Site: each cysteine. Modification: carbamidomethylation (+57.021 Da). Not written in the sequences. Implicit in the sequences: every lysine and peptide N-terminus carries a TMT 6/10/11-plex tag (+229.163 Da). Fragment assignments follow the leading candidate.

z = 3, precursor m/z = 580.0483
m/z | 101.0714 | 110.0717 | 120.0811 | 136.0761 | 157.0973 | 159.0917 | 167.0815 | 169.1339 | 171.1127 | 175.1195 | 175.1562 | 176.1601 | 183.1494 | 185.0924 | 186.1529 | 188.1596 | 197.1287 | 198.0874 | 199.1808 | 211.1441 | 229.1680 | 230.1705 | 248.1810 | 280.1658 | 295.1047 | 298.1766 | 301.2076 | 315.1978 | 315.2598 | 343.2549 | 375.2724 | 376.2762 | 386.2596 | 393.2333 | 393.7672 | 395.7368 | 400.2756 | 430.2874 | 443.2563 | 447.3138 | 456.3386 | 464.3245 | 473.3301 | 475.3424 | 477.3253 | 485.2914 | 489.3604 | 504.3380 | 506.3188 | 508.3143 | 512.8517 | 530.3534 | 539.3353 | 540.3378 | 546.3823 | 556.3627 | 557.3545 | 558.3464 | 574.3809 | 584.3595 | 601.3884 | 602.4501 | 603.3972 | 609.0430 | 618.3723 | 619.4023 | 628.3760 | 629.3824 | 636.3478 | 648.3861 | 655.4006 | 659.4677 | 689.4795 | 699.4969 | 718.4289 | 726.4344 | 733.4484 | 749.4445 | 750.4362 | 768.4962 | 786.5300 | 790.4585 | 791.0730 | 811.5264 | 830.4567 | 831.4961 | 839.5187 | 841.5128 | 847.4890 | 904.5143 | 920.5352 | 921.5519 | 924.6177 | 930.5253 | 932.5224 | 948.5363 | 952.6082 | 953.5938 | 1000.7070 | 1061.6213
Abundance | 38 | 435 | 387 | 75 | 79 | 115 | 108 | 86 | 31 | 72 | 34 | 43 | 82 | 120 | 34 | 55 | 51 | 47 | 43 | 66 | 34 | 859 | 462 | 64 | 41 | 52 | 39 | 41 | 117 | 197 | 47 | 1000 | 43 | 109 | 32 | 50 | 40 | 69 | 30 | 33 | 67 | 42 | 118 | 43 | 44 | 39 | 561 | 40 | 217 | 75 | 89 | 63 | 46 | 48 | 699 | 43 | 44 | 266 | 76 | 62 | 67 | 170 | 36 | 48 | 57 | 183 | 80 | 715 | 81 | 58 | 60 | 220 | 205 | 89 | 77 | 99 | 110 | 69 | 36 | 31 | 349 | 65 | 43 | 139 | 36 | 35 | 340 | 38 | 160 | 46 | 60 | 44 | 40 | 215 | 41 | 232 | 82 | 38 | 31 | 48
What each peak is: y1 +K = 376.2762; y2 +L = 489.3604; y3 +L = 602.4501; y4 +S = 689.4795; y5 +P = 786.5300; y5++ = 393.7672; b1 +L = 343.2549; b2 +S = 430.2874; b3 +Q = 558.3464; b4 +A = 629.3824; b5 +P = 726.4344; b6 +L = 839.5187; b7 +L = 952.6082; b3-H2O = 540.3378; a1 = 315.2598; a3 = 530.3534; a4 = 601.3884; a6 = 811.5264; internal PS-CO = 157.0973; internal PS-H2O = 167.0815; internal PL-CO = 183.1494; internal PS = 185.0924; internal PL = 211.1441; internal LPS-H2O = 280.1658; internal LPS = 298.1766; internal PLLPS = 508.3143; immonium Q = 101.0714; cleaved tag = 230.1705
Sequence: LSQAPLLPSLLK
Match confidence: very high, 99%
Runners-up: none in contention
Mods: only the fixed ones | Molecular formula: C76[13C]8H146N16[15N]2O20 | Precursor error: +3.5 ppm | Backbone bonds with an ion: 11 of 11 | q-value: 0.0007 | Protein: Hamartin (TSC1, Q92574) | Protein's organism: Homo sapiens | Measured neutral mass: 1737.123 Da | Residues whose order the peaks leave open: none

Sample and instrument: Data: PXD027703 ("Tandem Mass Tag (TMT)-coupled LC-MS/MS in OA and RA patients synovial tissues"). Taxonomy: Homo sapiens. Cleaved with trypsin. Acquired on Q Exactive with HCD.